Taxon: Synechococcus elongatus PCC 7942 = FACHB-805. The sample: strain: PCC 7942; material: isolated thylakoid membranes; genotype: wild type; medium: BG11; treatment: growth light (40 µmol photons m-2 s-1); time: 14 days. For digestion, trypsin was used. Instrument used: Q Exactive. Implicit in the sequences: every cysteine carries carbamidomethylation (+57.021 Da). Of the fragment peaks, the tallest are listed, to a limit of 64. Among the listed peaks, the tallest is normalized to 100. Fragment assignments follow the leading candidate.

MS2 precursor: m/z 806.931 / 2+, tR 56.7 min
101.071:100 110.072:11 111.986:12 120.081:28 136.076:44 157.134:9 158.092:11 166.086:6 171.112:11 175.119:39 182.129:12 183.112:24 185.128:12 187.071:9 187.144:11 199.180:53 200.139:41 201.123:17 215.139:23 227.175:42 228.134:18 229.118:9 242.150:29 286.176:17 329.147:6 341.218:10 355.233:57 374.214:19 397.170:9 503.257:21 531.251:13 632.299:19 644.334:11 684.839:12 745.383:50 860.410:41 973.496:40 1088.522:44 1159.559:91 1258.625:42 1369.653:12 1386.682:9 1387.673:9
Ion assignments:
175.119 y1
374.214 y3
503.257 y4
632.299 y5
745.383 y6
860.410 y7
973.496 y8
1088.522 y9
1159.559 y10
1258.625 y11
1386.682 y12
227.175 b2
355.233 b3
158.092 y1-17
1369.653 y12-17
684.839 y12-18^2
199.180 a2
171.112 int VA
187.071 int AD
200.139 int QV-28
201.123 int DL-28
228.134 int QV
229.118 int DL
242.150 int LQ
329.147 int EAQ
341.218 int LQV
101.071 imm Q
Likeliest peptide: LLQVADLDIEEAQR
Match probability: 0.99
PTMs: none
Molecular formula: C69H117N19O25
Monoisotopic mass: 1611.8468 Da
Cleavages seen: 11 of 13
Residues the ladder does not order: A12-Q13